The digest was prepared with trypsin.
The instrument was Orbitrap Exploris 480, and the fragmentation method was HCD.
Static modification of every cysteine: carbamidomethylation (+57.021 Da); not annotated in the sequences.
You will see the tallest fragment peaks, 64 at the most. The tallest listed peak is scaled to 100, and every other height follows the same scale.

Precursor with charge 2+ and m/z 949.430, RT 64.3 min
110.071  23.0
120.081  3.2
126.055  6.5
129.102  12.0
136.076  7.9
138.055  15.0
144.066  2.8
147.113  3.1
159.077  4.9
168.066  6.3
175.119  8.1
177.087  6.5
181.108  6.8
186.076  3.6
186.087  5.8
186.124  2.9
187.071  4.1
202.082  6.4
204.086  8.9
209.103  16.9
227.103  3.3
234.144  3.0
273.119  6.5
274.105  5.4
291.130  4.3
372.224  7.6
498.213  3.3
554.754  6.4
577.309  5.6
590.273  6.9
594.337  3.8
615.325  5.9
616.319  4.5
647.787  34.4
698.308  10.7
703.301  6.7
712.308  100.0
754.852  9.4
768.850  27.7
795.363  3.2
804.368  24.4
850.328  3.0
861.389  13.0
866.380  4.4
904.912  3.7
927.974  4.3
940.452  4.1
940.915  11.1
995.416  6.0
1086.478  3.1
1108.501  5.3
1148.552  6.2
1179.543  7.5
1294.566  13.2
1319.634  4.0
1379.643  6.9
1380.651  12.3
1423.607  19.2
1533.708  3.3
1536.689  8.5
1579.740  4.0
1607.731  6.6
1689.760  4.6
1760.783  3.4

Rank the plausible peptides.
HAEQERDELADEIANSA
How sure: 99%

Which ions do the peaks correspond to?
110.071 immonium H, 159.077 y2-H2O, 177.087 y2, 181.108 a2, 186.087 internal AN, 187.071 internal AD, 202.082 internal NS, 209.103 b2, 273.119 y3-H2O, 274.105 y3-NH3, 291.130 y3, 498.213 b8++, 554.754 b9++, 590.273 b10++, 647.787 b11++, 703.301 b12-H2O++, 712.308 b12++, 768.850 b13++, 795.363 b14-H2O++, 804.368 b14++, 861.389 b15++, 866.380 b7, 904.912 b16++, 940.915 p-NH3++, 995.416 b8, 1108.501 b9, 1179.543 b10, 1294.566 b11, 1423.607 b12, 1536.689 b13, 1579.740 a14, 1607.731 b14, 1689.760 y15, 1760.783 y16

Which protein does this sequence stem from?
Myosin-10 (MYH10, Q27991), residues 1705 to 1721.

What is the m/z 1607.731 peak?
For m/z 1607.731, the assignment is b14: the first 14 residues (HAEQERDELADEIA), charge 1+.

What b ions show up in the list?
b2, b7, b8, b9, b10, b11, b12, b13, b14, b15 and b16.